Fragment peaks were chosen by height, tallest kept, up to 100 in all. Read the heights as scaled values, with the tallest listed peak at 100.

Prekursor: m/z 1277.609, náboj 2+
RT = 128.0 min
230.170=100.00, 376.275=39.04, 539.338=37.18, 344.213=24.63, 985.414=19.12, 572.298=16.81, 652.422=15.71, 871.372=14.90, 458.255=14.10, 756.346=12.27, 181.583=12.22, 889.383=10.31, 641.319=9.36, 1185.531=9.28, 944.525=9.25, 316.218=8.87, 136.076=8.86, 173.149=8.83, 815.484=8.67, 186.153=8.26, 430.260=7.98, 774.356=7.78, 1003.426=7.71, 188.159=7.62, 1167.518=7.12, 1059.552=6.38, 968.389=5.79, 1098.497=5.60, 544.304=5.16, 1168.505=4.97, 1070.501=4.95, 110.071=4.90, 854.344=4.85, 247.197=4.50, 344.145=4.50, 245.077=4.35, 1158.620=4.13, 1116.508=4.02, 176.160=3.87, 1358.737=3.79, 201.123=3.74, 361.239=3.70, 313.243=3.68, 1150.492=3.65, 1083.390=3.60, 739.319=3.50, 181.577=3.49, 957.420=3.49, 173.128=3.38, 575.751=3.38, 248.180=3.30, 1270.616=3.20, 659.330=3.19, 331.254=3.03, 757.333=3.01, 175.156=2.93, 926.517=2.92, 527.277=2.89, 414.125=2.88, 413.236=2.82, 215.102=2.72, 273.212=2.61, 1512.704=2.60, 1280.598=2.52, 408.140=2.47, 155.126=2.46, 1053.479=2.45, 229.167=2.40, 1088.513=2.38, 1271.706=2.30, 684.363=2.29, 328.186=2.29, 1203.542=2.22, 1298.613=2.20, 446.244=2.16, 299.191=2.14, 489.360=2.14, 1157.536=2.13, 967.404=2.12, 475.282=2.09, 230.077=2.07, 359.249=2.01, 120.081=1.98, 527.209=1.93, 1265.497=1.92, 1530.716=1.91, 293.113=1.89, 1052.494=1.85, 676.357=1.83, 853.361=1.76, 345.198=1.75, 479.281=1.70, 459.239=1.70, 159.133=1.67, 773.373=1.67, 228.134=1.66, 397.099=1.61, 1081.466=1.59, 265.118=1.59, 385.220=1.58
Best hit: (tmt)-NNNSDDNIS(ph)IVDEYIYK(tmt), fairly confident
Calculated monoisotopic mass: 2553.2042 Da; Explained intensity: 70%; Bonds covered: 16 of 16; Source protein: Phosphatidylinositol 4-kinase, putative (PF3D7_0419900, B9ZSJ6); Residues: 2782-2798; Protein's organism: Plasmodium falciparum; Measured neutral mass: 2553.203 Da
Ions assigned:
230.170: cleaved tag
376.275: y1
539.338: y2
344.213: b1
985.414: b7-18
572.298: b3
652.422: y3
871.372: b6-18
458.255: b2
756.346: b5-18
889.383: b6
641.319: b4-18
1185.531: b9-98
944.525: y5
316.218: a1
136.076: imm Y
815.484: y4
430.260: a2
774.356: b5
1003.426: b7
1059.552: y6
1098.497: b8-18
544.304: a3
344.145: internal-VDE
245.077: internal-DE
1158.620: y7
1116.508: b8
659.330: b4
757.333: b5-17
926.517: y5-18
215.102: internal-VD
1512.704: b12-98
408.140: internal-DEY
1088.513: a8
1271.706: y8
328.186: internal-IVD
1298.613: b10-98
230.077: internal-DN
359.249: y1-17
1265.497: b9-18
293.113: internal-EY
228.134: internal-NI
265.118: internal-EY-28

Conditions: Species of origin: Plasmodium falciparum 3D7. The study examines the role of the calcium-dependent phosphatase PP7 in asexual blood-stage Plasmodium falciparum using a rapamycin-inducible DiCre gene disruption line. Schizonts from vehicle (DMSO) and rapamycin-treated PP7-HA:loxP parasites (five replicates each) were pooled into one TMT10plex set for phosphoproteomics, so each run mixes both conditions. enzyme=trypsin. Spectra were recorded on Orbitrap Eclipse using HCD fragmentation.